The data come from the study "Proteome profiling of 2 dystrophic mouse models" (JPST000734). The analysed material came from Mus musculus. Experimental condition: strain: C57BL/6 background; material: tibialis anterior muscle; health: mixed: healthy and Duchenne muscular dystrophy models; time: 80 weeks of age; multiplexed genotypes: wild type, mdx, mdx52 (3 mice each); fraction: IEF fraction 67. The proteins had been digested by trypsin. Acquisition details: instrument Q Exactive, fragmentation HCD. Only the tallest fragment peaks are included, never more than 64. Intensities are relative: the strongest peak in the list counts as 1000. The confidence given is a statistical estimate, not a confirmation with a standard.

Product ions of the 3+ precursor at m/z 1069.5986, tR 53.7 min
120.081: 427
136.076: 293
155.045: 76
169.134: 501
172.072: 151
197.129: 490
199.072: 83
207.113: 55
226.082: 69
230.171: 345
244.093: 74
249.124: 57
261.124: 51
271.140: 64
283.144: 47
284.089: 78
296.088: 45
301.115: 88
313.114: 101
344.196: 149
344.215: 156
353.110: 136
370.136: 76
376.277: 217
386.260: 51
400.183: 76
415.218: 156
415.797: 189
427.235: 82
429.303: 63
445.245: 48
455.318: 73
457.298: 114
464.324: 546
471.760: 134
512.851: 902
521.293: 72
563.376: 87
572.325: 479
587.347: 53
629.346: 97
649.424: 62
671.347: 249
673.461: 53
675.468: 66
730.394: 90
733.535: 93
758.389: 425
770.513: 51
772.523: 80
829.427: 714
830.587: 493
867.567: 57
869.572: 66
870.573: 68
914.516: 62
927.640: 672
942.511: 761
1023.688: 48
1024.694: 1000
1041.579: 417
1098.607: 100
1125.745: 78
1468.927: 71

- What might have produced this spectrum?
  [TMT6plex]-NIDGEALVGNESFYPVFTPPPK[TMT6plex]K[TMT6plex] - confident, 99%

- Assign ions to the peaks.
  1024.694 -> y5 | 512.851 -> y5^2+ | 942.511 -> b7 | 829.427 -> b6 | 927.640 -> y4 | 464.324 -> y4^2+ | 169.134 -> internal-PV-28 | 830.587 -> y3 | 197.129 -> internal-PV | 572.325 -> b3 | 120.081 -> F immonium | 758.389 -> b5 | 1041.579 -> b8 | 230.171 -> intact tag | 136.076 -> Y immonium | 376.277 -> y1 | 415.797 -> y3^2+ | 344.215 -> b1 | 172.072 -> internal-GN | 344.196 -> internal-PVF | 457.298 -> b2 | 1098.607 -> b9 | 629.346 -> b4 | 733.535 -> y2 | 730.394 -> a5 | 301.115 -> internal-GNE | 563.376 -> y6^2+ | 1125.745 -> y6 | 400.183 -> internal-VGNE | 244.093 -> internal-NE | 455.318 -> internal-PK[TMT6plex] | 1468.927 -> y9 | 226.082 -> internal-NE-18 | 271.140 -> internal-VGN | 429.303 -> a2 | 649.424 -> internal-PPPK[TMT6plex] | 914.516 -> a7 | 249.124 -> internal-FT | 261.124 -> internal-YP | 445.245 -> internal-PVFT

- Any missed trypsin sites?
  Missed after K22; count 1.